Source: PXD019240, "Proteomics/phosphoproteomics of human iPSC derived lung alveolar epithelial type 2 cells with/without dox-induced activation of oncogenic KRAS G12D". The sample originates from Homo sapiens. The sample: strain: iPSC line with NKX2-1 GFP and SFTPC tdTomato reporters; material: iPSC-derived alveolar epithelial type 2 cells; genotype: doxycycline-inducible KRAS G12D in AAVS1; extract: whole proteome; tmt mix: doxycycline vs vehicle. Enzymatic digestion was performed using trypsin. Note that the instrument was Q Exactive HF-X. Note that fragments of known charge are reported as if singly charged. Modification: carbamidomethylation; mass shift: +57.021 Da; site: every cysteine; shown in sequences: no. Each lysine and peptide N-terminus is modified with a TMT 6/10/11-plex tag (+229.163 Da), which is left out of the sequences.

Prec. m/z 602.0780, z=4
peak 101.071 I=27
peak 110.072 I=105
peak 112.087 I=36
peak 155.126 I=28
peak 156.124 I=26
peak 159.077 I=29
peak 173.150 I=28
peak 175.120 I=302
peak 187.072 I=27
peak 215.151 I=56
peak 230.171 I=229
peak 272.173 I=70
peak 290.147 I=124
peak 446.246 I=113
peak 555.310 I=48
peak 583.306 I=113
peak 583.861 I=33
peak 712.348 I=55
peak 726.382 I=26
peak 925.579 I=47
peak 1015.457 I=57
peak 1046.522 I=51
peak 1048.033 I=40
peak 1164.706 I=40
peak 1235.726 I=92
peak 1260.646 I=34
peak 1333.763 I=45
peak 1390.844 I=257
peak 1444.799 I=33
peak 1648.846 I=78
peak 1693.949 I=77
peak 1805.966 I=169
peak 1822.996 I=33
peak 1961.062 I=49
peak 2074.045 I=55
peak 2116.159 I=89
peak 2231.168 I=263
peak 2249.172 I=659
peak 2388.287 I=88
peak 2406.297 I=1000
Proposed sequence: SEHETSDAKKSVEDR
Conf.: highly likely, 90%
Modified residues: only the fixed ones | Share of listed intensity explained: 44% | Order not shown by the fragments: S1-E2, T5-D7, A8-E13
What each peak is:
175.120 → y1
2231.168 → b14
1390.844 → y8
230.171 → intact tag
1805.966 → y12-NH3
290.147 → y2
583.306 → b3
446.246 → b2
110.072 → imm(H)
2116.159 → b13
1693.949 → y11
1015.457 → b7
712.348 → b4
555.310 → a3
112.087 → imm(R-NH3)
1822.996 → y12